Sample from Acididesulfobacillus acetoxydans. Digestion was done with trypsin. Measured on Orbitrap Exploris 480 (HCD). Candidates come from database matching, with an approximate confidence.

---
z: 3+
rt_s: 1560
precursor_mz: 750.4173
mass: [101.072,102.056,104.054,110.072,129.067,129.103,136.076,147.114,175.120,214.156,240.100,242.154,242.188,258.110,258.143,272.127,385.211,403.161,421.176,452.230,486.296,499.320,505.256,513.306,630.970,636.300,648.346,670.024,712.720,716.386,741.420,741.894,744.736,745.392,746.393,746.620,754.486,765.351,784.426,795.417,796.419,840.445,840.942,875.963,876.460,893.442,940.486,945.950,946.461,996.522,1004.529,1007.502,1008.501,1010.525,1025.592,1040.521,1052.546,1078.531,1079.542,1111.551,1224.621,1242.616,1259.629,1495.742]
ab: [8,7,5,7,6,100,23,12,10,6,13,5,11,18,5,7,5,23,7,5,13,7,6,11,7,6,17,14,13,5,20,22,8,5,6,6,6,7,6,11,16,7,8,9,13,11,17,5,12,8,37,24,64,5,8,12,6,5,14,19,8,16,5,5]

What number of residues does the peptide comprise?
20 residues in total.

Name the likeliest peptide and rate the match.
IKKEAAIAEAIAFKETEMQK - 0.99

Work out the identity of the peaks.
y1 at 147.114 | y5 at 636.300 | y6 at 765.351 | y7 at 893.442 | y8 at 1040.521 | y9 at 1111.551 | y10 at 1224.621 | y11 2+ at 648.346 | y13 at 1495.742 | y15 2+ at 840.445 | y16 2+ at 875.963 | y17 2+ at 940.486 | y18 2+ at 1004.529 | y18 3+ at 670.024 | y19 3+ at 712.720 | b2 at 242.188 | b4 at 499.320 | b7 at 754.486 | b10 at 1025.592 | b10 2+ at 513.306 | y1-H2O at 129.103 | y2-NH3 at 258.143 | y14-NH3 2+ at 796.419 | precursor-NH3 3+ at 744.736 | internal-EAA at 272.127 | internal-EAAI at 385.211 | imm Q at 101.072 | imm E at 102.056 | imm M at 104.054 | y15 2+ iso1 at 840.942 | y16 2+ iso1 at 876.460
Looks chimeric with: EQYAPDFPVGYGR, 2+, precursor 749.86. Ions: y1 at 175.120 | b2 at 258.110 | b3 at 421.176 | y4 at 452.230 | y7 at 795.417 | y9 at 1007.502 | y10 at 1078.531